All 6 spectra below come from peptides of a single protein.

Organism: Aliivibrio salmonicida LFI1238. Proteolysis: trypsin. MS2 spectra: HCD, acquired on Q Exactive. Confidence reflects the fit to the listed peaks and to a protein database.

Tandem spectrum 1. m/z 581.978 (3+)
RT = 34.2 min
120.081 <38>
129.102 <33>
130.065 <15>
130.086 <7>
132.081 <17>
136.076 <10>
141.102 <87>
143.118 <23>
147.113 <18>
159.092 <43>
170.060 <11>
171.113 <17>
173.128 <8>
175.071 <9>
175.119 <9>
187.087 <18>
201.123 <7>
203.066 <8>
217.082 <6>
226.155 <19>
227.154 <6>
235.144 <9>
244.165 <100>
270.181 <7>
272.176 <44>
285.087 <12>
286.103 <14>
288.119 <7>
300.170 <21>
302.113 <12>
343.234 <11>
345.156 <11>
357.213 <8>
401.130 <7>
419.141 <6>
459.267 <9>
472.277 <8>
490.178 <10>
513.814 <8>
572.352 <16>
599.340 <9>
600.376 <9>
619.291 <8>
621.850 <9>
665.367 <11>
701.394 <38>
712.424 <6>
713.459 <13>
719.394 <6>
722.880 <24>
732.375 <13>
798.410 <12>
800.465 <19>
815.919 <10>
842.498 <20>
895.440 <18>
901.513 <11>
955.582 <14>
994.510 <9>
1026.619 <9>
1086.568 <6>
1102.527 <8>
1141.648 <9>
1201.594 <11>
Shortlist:
1) IWDSTDALELKEVPK (very strong)
Assignments: 147.113 = y1 | 244.165 = y2 | 343.234 = y3 | 472.277 = y4 | 600.376 = y5 | 713.459 = y6 | 842.498 = y7 | 955.582 = y8 | 1026.619 = y9 | 513.814 = y9^2 | 1141.648 = y10 | 621.850 = y11^2 | 665.367 = y12^2 | 722.880 = y13^2 | 815.919 = y14^2 | 300.170 = b2 | 129.102 = y1-H2O | 130.086 = y1-NH3 | 226.155 = y2-H2O | 272.176 = a2 | 288.119 = internal TDA | 357.213 = internal KEV | 419.141 = internal DSTD | 159.092 = Imm-W

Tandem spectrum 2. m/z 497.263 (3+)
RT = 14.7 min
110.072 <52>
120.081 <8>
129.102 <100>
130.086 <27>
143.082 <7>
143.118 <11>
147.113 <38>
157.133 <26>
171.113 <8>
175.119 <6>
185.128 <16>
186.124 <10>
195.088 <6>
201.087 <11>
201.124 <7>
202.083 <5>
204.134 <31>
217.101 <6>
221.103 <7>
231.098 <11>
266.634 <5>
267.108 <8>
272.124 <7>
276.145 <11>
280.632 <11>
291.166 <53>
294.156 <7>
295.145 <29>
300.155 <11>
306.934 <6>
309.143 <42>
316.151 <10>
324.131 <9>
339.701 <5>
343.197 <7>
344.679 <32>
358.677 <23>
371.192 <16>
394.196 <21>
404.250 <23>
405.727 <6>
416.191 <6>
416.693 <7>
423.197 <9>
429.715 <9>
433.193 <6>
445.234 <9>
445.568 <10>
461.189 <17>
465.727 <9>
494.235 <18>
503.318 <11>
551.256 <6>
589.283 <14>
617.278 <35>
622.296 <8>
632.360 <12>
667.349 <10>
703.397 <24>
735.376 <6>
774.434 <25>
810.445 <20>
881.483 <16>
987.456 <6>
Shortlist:
1) GVHEGHVAAEVISGK (very strong)
Assignments: 147.113 = y1 | 204.134 = y2 | 291.166 = y3 | 404.250 = y4 | 503.318 = y5 | 632.360 = y6 | 703.397 = y7 | 774.434 = y8 | 667.349 = y13^2 | 445.234 = y13^3 | 294.156 = b3 | 423.197 = b4 | 617.278 = b6 | 309.143 = b6^2 | 358.677 = b7^2 | 394.196 = b8^2 | 429.715 = b9^2 | 987.456 = b10 | 494.235 = b10^2 | 130.086 = y1-NH3 | 186.124 = y2-H2O | 343.197 = y7-H2O^2 | 276.145 = b3-H2O | 129.102 = a2 | 589.283 = a6 | 143.082 = internal AA | 143.118 = internal VA-CO | 171.113 = internal VA | 195.088 = internal GH | 201.087 = internal AE | 201.124 = internal IS | 267.108 = internal HE | 272.124 = internal AAE | 324.131 = internal HEG | 371.192 = internal VAAE | 461.189 = internal HEGH | 110.072 = Imm-H | 445.568 = y13^3 13C
Probable second peptide in the scan: IADQGHLLK (2+, m/z 497.79): 185.128 = b2 | 300.155 = b3 | 622.296 = b6 | 735.376 = b7 | 810.445 = y7 | 881.483 = y8

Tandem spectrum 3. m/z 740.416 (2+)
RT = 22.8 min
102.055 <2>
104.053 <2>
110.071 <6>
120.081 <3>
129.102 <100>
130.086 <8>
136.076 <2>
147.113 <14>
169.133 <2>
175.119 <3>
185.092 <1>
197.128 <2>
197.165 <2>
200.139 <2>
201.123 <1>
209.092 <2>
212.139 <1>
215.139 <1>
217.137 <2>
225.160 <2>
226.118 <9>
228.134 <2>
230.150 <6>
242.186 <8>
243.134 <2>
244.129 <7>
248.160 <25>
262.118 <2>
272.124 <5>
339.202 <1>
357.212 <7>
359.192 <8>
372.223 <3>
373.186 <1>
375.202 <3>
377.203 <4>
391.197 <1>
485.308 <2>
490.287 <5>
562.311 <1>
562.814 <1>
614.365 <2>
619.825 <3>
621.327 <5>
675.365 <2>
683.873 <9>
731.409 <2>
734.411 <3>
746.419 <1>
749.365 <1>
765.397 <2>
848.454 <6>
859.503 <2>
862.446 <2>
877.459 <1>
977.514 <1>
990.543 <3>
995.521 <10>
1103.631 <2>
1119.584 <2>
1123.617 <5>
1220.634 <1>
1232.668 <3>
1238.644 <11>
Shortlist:
1) IKDKFNLMLETK (very strong)
Assignments: 147.113 = y1 | 248.160 = y2 | 377.203 = y3 | 490.287 = y4 | 621.327 = y5 | 734.411 = y6 | 848.454 = y7 | 995.521 = y8 | 1123.617 = y9 | 562.311 = y9^2 | 1238.644 = y10 | 619.825 = y10^2 | 683.873 = y11^2 | 242.186 = b2 | 357.212 = b3 | 485.308 = b4 | 746.419 = b6 | 859.503 = b7 | 990.543 = b8 | 1103.631 = b9 | 1232.668 = b10 | 129.102 = y1-H2O | 130.086 = y1-NH3 | 230.150 = y2-H2O | 359.192 = y3-H2O | 977.514 = y8-H2O | 1220.634 = y10-H2O | 675.365 = y11-NH3^2 | 225.160 = b2-NH3 | 339.202 = b3-H2O | 614.365 = b5-H2O | 731.409 = prec-H2O^2 | 200.139 = internal NL-CO | 215.139 = internal LE-CO | 228.134 = internal NL | 243.134 = internal LE | 244.129 = internal KD | 262.118 = internal FN | 372.223 = internal KDK | 375.202 = internal FNL | 391.197 = internal DKF | 102.055 = Imm-E | 104.053 = Imm-M | 120.081 = Imm-F | 562.814 = y9^2 13C

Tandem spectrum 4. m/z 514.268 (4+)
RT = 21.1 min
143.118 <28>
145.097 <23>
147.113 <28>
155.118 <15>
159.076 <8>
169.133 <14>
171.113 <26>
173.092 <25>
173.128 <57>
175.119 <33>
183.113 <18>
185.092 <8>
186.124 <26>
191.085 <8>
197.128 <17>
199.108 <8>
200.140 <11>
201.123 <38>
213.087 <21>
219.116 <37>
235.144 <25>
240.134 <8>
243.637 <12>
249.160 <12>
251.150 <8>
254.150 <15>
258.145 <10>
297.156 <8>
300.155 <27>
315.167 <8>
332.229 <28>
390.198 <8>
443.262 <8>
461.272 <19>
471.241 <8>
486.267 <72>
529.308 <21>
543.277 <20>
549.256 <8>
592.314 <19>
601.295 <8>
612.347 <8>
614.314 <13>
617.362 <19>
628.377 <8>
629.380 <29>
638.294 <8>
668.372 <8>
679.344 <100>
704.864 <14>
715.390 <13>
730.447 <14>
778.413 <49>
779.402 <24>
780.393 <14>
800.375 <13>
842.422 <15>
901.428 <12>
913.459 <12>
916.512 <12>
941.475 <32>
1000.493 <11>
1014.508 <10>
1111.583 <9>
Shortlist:
1) VTAVEAKEDGIYVSMEGKK (very strong)
Assignments: 147.113 = y1 | 332.229 = y3 | 461.272 = y4 | 592.314 = y5 | 679.344 = y6 | 778.413 = y7 | 941.475 = y8 | 471.241 = y8^2 | 1111.583 = y10 | 842.422 = y15^2 | 201.123 = b2 | 1000.493 = b10 | 443.262 = y4-H2O | 183.113 = b2-H2O | 254.150 = b3-H2O | 173.128 = a2 | 297.156 = internal EGK-H2O | 300.155 = internal AVE | 315.167 = internal EGK

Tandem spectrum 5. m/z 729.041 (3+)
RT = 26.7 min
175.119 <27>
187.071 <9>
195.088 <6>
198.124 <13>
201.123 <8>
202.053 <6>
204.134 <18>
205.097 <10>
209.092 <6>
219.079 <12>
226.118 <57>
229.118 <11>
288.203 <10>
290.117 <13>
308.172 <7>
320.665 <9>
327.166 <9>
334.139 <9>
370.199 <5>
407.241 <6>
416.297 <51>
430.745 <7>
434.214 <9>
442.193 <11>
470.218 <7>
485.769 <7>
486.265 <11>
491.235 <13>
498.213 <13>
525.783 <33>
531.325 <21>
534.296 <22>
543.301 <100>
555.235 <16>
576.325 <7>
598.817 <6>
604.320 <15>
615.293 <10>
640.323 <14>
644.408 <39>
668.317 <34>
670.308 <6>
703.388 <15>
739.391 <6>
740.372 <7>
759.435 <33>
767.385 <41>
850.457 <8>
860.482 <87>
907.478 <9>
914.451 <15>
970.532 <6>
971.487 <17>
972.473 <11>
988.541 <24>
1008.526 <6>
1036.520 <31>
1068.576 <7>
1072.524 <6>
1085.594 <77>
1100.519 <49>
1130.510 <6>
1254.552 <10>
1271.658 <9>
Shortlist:
1) AM[Oxidation]AAHGIVFGEPQTDIDKIR (very strong)
Assignments: 175.119 = y1 | 288.203 = y2 | 416.297 = y3 | 531.325 = y4 | 644.408 = y5 | 759.435 = y6 | 860.482 = y7 | 430.745 = y7^2 | 988.541 = y8 | 1085.594 = y9 | 543.301 = y9^2 | 1271.658 = y11 | 219.079 = b2 | 290.117 = b3 | 498.213 = b5 | 555.235 = b6 | 668.317 = b7 | 767.385 = b8 | 914.451 = b9 | 1100.519 = b11 | 970.532 = y8-H2O | 485.769 = y8-H2O^2 | 486.265 = y8-NH3^2 | 1068.576 = y9-NH3 | 534.296 = y9-H2O^2 | 598.817 = y10-H2O^2 | 226.118 = b3-CH4SO | 434.214 = b5-CH4SO | 491.235 = b6-CH4SO | 604.320 = b7-CH4SO | 703.388 = b8-CH4SO | 850.457 = b9-CH4SO | 907.478 = b10-CH4SO | 1036.520 = b11-CH4SO | 470.218 = a5 | 640.323 = a7 | 739.391 = a8 | 1072.524 = a11 | 187.071 = internal GE | 195.088 = internal HG | 201.123 = internal DI-CO | 205.097 = internal FG | 229.118 = internal DI | 308.172 = internal HGI | 327.166 = internal PQT | 334.139 = internal FGE | 407.241 = internal HGIV | 442.193 = internal PQTD | 670.308 = internal PQTDID

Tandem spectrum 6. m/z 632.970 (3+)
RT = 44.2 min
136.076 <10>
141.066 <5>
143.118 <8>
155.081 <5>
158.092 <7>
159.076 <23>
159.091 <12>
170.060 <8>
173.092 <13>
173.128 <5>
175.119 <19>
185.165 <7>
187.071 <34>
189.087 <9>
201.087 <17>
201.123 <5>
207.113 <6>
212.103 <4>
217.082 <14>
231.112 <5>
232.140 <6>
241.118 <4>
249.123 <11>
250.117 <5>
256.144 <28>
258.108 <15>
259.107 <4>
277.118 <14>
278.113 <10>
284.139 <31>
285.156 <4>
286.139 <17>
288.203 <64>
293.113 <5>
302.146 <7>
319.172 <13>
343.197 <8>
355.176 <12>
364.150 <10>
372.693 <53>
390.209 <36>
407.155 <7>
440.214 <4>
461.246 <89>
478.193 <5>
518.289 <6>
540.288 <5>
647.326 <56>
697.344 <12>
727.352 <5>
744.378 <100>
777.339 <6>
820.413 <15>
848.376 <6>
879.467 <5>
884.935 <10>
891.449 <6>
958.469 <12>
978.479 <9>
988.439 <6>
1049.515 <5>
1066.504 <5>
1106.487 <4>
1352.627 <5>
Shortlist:
1) AEGINYEAASFPWAASGR (very strong)
Assignments: 175.119 = y1 | 232.140 = y2 | 319.172 = y3 | 390.209 = y4 | 461.246 = y5 | 647.326 = y6 | 744.378 = y7 | 372.693 = y7^2 | 891.449 = y8 | 978.479 = y9 | 1049.515 = y10 | 201.087 = b2 | 258.108 = b3 | 777.339 = b7 | 848.376 = b8 | 158.092 = y1-NH3 | 302.146 = y3-NH3 | 727.352 = y7-NH3 | 988.439 = b10-H2O | 173.092 = a2 | 141.066 = internal AS-H2O | 159.076 = internal AS | 187.071 = internal EG | 250.117 = internal NY-CO | 256.144 = internal PW-CO | 278.113 = internal NY | 284.139 = internal PW | 285.156 = internal GIN | 293.113 = internal YE | 355.176 = internal PWA | 364.150 = internal YEA | 407.155 = internal NYE | 478.193 = internal NYEA | 136.076 = Imm-Y | 159.091 = Imm-W

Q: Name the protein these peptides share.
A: Dihydrolipoyl dehydrogenase (lpdA, B6ELF5).

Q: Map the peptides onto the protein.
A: AMAAHGIVFGEPQTDIDKIR (68-87), IWDSTDALELKEVPK (162-176), IKDKFNLMLETK (226-237), VTAVEAKEDGIYVSMEGKK (238-256), GVHEGHVAAEVISGK (324-338), AEGINYEAASFPWAASGR (369-386).

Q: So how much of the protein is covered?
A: Covered residues: 99/475 (21%).